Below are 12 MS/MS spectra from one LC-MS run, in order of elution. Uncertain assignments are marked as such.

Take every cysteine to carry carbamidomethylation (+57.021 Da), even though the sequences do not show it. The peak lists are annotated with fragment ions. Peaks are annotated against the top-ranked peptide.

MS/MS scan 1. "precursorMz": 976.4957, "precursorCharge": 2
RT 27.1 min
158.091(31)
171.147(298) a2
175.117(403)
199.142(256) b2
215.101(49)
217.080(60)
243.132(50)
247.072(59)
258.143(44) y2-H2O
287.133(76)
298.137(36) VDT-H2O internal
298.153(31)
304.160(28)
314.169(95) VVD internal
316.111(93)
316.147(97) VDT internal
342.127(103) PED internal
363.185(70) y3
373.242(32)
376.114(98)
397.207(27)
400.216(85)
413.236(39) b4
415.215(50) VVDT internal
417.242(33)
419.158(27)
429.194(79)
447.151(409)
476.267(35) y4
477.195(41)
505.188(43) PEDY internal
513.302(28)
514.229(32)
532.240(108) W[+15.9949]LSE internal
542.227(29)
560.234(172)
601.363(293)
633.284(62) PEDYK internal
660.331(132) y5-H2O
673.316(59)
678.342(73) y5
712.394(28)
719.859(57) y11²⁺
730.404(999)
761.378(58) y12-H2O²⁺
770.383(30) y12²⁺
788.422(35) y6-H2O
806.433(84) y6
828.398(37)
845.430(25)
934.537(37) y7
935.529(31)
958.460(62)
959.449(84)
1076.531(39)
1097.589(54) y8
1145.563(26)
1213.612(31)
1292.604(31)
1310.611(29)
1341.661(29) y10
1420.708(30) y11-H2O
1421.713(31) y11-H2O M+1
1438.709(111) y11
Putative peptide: VVVDTPEDYKKW[+15.9949]LSEK
Conf.: probable, 90%
Cleavages seen: 10 of 15; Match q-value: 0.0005; Order not shown by the fragments: V3-D4, E7-D8, S14-K16

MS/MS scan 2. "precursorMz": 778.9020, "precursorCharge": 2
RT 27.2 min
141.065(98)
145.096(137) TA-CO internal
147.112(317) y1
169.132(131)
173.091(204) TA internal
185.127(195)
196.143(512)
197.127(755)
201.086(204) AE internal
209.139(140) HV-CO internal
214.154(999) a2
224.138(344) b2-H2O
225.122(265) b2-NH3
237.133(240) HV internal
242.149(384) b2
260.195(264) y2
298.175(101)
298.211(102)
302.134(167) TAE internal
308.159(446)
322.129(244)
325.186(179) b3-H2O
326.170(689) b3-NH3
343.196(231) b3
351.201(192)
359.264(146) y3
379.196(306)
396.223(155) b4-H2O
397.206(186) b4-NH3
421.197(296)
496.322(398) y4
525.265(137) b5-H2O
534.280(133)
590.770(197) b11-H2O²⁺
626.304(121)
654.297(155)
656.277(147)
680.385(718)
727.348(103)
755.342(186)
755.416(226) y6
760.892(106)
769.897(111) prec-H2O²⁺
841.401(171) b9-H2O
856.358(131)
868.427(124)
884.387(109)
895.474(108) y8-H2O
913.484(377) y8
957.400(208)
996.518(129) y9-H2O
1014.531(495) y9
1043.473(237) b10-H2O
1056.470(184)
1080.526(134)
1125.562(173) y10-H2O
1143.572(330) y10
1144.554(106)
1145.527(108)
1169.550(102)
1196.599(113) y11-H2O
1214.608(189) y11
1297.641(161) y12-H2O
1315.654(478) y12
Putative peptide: QLTAETGTGW[+15.9949]HVIK
Conf.: likely, 75%

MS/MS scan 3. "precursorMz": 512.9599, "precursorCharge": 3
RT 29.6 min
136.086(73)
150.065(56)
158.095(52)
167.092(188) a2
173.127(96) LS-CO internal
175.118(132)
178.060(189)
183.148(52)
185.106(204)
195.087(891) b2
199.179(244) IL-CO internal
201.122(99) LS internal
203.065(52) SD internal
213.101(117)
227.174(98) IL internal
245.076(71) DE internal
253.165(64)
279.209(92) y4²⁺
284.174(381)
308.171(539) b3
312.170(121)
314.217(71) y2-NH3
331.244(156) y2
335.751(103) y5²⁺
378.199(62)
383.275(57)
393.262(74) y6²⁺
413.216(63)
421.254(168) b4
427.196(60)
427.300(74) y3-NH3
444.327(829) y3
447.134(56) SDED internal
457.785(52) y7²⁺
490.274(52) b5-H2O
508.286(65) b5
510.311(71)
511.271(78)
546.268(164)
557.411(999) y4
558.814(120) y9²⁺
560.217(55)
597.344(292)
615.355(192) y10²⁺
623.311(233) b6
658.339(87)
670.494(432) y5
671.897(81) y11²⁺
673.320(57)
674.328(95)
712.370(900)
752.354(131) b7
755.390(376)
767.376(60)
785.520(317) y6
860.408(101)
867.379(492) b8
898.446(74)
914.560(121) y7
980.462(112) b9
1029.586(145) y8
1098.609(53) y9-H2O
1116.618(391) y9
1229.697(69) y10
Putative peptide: GHILSDEDLIIR[+28.0313]K
Conf.: likely, 70%
Other contenders: GHILSDEDLIIRK[+28.0313], unlikely, 20%
Too few site-determining ions to place the modification firmly.

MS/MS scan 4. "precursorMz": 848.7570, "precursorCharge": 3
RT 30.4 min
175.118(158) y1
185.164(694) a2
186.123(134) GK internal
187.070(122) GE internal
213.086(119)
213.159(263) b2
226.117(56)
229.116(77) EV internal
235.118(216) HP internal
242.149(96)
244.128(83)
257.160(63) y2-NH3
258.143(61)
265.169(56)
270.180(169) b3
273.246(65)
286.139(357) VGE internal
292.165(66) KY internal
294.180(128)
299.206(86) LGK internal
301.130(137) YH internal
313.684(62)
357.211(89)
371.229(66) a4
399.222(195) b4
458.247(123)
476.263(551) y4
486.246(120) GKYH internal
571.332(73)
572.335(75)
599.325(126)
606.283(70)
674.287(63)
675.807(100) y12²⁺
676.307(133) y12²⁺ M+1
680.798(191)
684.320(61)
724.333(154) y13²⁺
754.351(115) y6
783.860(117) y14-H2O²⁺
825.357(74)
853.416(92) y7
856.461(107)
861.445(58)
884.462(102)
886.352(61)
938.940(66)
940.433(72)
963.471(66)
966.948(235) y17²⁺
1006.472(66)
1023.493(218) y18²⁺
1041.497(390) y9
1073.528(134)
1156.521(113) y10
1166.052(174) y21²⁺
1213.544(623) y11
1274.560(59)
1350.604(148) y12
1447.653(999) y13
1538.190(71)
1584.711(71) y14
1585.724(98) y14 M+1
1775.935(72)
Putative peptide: IVGEVLGKYHPHGDTSVYDAMVR via the M+1 peak
Conf.: confident, 99%
Cleavages seen: 15 of 22; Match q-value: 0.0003; Order not shown by the fragments: I1-V2, G7-Y9, T15-S16, Y18-D19, A20-V22

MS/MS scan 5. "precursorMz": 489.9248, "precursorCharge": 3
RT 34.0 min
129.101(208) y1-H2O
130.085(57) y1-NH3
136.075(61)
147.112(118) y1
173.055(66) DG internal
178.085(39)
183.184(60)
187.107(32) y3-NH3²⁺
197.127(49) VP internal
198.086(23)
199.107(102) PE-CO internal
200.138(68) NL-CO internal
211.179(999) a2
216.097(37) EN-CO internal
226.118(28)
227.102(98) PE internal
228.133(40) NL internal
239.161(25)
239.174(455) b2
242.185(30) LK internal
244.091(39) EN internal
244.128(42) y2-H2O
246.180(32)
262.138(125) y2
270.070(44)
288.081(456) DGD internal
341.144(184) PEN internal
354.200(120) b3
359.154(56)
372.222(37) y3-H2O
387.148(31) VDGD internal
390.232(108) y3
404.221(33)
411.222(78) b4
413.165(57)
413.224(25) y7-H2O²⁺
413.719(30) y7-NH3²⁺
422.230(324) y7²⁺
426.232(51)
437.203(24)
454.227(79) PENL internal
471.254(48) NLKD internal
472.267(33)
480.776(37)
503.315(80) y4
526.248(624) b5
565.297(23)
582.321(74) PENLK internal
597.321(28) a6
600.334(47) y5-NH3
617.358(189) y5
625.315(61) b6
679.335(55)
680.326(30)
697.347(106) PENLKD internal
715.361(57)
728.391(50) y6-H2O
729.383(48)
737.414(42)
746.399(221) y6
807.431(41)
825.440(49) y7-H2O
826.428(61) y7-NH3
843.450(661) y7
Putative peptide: [+26.0157]-IVDGDVPENLKDK
Conf.: probable, 90%
Cleavages seen: 11 of 12; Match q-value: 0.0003; Order not shown by the fragments: I1-V2

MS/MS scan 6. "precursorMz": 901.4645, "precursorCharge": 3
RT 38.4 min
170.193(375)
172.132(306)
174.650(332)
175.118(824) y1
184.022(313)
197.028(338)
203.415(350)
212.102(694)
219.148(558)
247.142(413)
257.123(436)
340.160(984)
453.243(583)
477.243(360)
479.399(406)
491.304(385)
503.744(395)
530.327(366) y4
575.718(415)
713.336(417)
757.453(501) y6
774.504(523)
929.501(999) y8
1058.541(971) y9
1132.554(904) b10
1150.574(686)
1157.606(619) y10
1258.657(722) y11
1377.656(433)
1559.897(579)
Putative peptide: KGQLVQEFSDVNVTVEGDQVLVE[+14.0157]R
Conf.: possible, 40%

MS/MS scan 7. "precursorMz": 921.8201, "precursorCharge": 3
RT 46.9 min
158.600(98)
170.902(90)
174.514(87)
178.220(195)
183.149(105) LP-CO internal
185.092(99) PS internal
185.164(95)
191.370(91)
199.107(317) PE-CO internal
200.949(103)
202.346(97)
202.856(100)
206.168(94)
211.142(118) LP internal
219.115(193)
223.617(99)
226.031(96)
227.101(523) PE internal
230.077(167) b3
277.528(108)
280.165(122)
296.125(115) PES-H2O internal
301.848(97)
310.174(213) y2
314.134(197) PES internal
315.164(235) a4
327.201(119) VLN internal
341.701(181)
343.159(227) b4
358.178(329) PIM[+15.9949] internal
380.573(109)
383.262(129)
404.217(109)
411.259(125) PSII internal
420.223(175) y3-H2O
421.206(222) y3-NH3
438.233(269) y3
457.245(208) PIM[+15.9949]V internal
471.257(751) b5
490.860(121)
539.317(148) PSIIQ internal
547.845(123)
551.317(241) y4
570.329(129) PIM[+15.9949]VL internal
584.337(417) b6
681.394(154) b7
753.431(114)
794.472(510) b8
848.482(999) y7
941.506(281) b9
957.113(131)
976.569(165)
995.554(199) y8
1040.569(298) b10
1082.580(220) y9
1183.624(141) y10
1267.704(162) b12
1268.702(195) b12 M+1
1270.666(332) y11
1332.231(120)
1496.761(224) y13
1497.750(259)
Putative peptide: N[+0.9840]GGIKLPIM[+15.9949]VLNPESTSFPSIIQYK
Conf.: probable, 95%
Cleavages seen: 17 of 24; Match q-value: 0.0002; Order not shown by the fragments: N1-G3, L11-N12, P13-E14, P19-I21, Y24-K25

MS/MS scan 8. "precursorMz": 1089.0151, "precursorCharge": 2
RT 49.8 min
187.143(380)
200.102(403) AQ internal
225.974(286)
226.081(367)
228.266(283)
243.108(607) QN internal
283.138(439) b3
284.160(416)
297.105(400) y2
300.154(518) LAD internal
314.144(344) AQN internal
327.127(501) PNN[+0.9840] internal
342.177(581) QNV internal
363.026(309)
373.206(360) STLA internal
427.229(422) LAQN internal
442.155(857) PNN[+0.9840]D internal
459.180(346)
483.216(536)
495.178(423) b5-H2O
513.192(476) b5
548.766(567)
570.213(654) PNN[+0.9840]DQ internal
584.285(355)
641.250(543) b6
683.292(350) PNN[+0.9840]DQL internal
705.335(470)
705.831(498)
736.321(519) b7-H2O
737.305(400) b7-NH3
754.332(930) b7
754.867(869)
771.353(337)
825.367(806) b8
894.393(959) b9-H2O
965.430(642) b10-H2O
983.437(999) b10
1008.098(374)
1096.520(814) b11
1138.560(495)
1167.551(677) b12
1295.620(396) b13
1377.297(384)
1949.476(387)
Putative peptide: APNN[+0.9840]DQLASALAQNVSTLADY
Conf.: likely, 80%
Other contenders: APN[+0.9840]NDQLASALAQNVSTLADY, unlikely, 15%
Too few site-determining ions to place the modification firmly.

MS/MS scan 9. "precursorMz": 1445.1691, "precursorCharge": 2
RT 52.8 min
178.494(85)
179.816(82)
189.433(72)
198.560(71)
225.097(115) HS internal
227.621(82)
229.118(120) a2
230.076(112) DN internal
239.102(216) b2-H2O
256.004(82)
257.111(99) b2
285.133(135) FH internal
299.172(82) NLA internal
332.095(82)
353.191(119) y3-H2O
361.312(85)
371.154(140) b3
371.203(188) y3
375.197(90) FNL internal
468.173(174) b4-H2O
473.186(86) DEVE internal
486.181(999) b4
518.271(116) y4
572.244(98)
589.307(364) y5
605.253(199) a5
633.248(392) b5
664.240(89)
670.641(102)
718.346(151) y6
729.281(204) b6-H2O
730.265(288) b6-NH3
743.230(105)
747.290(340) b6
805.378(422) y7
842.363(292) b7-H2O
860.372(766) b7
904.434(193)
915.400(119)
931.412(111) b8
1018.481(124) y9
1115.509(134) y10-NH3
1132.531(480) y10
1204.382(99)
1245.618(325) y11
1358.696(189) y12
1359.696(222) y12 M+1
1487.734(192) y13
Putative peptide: [+42.0106]-VDNDFNLAQDEVELINNVSEAFHSK
Conf.: probable, 90%
Cleavages seen: 17 of 24; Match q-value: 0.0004; Order not shown by the fragments: V1-D2, Q9-V12, N17-V18, H23-K25

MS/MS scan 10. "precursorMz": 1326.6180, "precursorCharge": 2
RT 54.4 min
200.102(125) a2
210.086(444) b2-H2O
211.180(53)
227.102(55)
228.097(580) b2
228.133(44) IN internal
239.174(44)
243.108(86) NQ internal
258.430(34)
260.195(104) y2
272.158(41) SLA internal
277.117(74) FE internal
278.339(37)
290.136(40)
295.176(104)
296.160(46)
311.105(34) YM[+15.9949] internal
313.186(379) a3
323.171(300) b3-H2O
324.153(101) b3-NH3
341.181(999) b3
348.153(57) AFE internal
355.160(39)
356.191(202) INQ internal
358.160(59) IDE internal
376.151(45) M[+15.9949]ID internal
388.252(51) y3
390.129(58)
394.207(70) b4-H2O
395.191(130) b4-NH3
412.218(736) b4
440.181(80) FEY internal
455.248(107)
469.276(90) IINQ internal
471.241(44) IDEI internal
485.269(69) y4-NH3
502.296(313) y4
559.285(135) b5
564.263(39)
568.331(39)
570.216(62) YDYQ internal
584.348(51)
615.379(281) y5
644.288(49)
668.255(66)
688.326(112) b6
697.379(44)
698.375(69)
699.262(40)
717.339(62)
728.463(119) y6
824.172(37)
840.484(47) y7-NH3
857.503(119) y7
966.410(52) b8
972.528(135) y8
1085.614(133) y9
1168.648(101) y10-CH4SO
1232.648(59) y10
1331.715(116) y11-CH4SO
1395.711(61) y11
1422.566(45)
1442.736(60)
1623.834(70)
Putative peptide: [+26.0157]-NSLAFEYDYQYM[+15.9949]IDEIINQIK
Conf.: probable, 90%
Cleavages seen: 16 of 20; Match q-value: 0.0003; Order not shown by the fragments: N1-S2, Y7-D8, Y9-Q10, I20-K21

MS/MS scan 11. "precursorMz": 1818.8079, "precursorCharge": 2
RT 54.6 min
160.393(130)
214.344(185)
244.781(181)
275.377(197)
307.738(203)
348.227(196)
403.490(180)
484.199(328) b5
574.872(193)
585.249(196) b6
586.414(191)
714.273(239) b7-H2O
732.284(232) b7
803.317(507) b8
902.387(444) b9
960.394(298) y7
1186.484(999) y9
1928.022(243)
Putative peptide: [+26.0157]-EGAAETM[+15.9949]AVLEEYNQINDLFGLPEYYEDQDK
Conf.: possible, 40%

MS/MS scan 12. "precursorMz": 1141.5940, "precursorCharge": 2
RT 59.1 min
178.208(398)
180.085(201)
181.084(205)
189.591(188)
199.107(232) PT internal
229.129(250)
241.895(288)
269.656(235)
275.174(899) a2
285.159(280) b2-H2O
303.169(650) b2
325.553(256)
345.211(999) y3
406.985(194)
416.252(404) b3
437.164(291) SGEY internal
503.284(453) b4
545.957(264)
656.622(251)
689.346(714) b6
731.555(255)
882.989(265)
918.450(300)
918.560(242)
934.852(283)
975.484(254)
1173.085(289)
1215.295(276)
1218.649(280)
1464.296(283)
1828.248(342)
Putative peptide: [+42.0106]-LFISGEYLVLDGADAFALPTK
Conf.: possible, 40%

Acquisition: organism=Flavobacterium johnsoniae UW101. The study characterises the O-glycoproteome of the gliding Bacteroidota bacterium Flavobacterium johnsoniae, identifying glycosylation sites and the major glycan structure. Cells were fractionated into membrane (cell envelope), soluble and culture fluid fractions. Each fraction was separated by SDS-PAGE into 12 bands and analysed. The sample: strain: UW101; material: soluble fraction; extract: SDS-PAGE gel bands, trypsin digest. The peptides come from proteins digested with trypsin. The mass spectrometer was Orbitrap Fusion Lumos.